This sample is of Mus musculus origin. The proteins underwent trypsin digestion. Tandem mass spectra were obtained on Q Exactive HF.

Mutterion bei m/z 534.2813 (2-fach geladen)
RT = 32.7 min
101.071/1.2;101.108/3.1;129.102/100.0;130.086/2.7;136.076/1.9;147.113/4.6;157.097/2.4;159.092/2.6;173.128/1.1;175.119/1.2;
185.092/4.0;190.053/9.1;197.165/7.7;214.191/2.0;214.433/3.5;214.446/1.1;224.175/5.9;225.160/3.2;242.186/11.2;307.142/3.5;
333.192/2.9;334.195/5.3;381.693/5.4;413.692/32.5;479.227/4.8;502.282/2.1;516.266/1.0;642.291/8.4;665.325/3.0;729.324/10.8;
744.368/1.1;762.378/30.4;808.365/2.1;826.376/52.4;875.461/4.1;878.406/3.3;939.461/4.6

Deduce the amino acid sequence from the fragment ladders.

In neutral form, the 2+ precursor at m/z 534.2813 has a mass of 1066.548 Da.

From the C-terminus, the y series, with water plus one proton (19.018) as its origin:
y1 147.113: +128.095 = K
y ion 479.227: +332.114 = residues not identified by this step
y ion 642.291: +163.064 = Y
y ion 729.324: +87.033 = S
y ion 826.376: +97.052 = P
y ion 939.461: +113.085 = L/I
End of the y ladder to MH+: 128.09 = K

Result: KLPSY[332.114 Da]K, incomplete where a mass is shown. L is written for L/I.

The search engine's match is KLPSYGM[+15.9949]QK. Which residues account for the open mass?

Gap 332.114 -> GM[+15.9949]Q (332.115)
The whole peptide comes to 1066.548 Da, against 1066.548 measured.

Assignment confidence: confident
Interpreted peaks:
* 129.10 = y1-H2O
* 826.38 = y7
* 413.69 = y7 2+
* 762.38 = y7-CH4SO
* 242.19 = b2
* 729.32 = y6
* 642.29 = y5
* 224.18 = b2-H2O
* 381.69 = y7-CH4SO 2+
* 479.23 = y4
* 147.11 = y1
* 939.46 = y8
* 875.46 = y8-CH4SO
* 185.09 = int(PS)
* 225.16 = b2-NH3
* 101.11 = a1
* 665.33 = y6-CH4SO
* 130.09 = y1-NH3
* 157.10 = int(PS-CO)
* 502.28 = p-CH4SO 2+
* 808.37 = y7-H2O
* 214.19 = a2
* 136.08 = Y immonium
* 101.07 = Q immonium